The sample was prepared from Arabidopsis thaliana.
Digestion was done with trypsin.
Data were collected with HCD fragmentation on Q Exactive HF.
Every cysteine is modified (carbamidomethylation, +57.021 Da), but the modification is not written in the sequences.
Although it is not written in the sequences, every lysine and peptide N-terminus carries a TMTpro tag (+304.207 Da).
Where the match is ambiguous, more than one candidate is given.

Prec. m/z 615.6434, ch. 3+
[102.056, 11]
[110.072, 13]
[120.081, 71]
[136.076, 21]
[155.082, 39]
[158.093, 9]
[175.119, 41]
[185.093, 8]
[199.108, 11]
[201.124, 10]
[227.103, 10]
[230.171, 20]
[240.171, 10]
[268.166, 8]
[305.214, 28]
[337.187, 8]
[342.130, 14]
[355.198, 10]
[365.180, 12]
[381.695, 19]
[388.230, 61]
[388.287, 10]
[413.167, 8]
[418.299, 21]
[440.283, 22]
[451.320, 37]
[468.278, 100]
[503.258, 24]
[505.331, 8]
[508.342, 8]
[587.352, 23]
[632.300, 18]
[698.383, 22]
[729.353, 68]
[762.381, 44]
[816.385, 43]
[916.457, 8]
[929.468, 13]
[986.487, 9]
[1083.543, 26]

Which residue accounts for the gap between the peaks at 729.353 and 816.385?
Observed 87.032, residue mass 87.032, matched to serine (S).

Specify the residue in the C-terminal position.
That is arginine (R).

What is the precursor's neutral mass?
Mass (neutral) 1843.908 Da, computed as (m/z − 1.00728) × 3.

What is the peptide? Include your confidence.
* YFM(+15.99)PGLSPEDAAAR: confident, 99%

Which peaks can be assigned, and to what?
m/z 102.056: imm(E)
m/z 120.081: imm(F)
m/z 136.076: imm(Y)
m/z 155.082: internal PG
m/z 158.093: y1-17
m/z 175.119: y1
m/z 185.093: internal SP
m/z 199.108: internal PE-28
m/z 201.124: internal LS
m/z 227.103: internal PE
m/z 268.166: internal PGL
m/z 305.214: intact tag
m/z 342.130: internal PED
m/z 355.198: internal PGLS
m/z 365.180: y7^2
m/z 388.230: y4
m/z 413.167: internal PEDA
m/z 440.283: a1
m/z 468.278: b1
m/z 503.258: y5
m/z 587.352: a2
m/z 632.300: y6
m/z 698.383: b3-64
m/z 729.353: y7
m/z 762.381: b3
m/z 816.385: y8
m/z 916.457: b5
m/z 929.468: y9
m/z 986.487: y10
m/z 1083.543: y11